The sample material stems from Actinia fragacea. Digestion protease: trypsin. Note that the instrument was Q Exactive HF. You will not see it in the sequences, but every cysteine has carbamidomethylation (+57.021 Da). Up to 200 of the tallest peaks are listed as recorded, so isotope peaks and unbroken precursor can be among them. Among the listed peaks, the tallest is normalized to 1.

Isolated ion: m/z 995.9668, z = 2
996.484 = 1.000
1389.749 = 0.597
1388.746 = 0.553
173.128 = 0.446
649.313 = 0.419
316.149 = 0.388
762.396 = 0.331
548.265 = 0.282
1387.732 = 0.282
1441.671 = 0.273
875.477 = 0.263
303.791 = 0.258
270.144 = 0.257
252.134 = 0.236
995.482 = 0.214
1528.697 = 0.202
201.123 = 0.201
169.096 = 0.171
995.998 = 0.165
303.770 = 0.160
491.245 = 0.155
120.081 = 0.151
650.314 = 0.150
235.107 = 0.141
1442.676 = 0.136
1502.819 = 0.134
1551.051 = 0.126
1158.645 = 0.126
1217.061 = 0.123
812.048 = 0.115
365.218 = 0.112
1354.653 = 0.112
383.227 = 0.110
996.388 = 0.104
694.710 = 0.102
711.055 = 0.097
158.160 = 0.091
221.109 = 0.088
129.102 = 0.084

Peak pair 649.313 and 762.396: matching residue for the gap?
A gap of 113.083 fits leucine or isoleucine (L/I), residue mass 113.084.

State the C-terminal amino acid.
K = lysine.

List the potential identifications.
TVDFSSDSNYLLTGSQEK
Match confidence: high

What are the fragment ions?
{"491.245": "y4", "548.265": "y5", "649.313": "y6", "762.396": "y7", "875.477": "y8", "1354.653": "y12", "1441.671": "y13", "1528.697": "y14", "201.123": "b2", "316.149": "b3", "129.102": "y1-H2O", "173.128": "a2", "235.107": "int(FS)", "120.081": "imm F", "650.314": "y6 M+1", "1442.676": "y13 M+1"}